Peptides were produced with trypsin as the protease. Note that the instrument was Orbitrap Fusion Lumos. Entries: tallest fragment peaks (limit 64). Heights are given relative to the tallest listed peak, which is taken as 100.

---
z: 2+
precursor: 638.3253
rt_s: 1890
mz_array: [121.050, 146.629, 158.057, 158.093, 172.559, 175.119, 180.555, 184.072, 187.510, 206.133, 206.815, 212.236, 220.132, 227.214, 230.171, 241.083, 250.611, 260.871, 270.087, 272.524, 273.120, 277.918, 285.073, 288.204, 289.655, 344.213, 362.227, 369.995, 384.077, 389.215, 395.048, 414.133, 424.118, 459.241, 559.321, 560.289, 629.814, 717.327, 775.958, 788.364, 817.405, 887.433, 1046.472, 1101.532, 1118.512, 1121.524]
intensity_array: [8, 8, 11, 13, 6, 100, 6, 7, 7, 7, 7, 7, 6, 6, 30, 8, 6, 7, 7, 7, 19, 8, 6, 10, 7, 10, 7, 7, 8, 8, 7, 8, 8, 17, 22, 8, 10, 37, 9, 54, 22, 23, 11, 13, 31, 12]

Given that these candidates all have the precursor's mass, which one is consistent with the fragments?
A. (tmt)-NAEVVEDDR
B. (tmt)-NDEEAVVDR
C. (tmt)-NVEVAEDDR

Answer: B
How many b and y ions does each candidate match? 3 for A, 10 for B and 3 for C.

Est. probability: 99%
Matched peaks: [(175.12, "y1 +R"), (389.22, "y3 +VD"), (559.32, "y5 +AV"), (817.41, "y7 +EE"), (344.21, "b1 +(tmt)-N"), (459.24, "b2 +D"), (717.33, "b4 +EE"), (788.36, "b5 +A"), (887.43, "b6 +V"), (1101.53, "b8 +VD"), (158.09, "y1-NH3"), (273.12, "y2-NH3"), (560.29, "a3"), (629.81, "p-NH3^2"), (230.17, "whole tag")]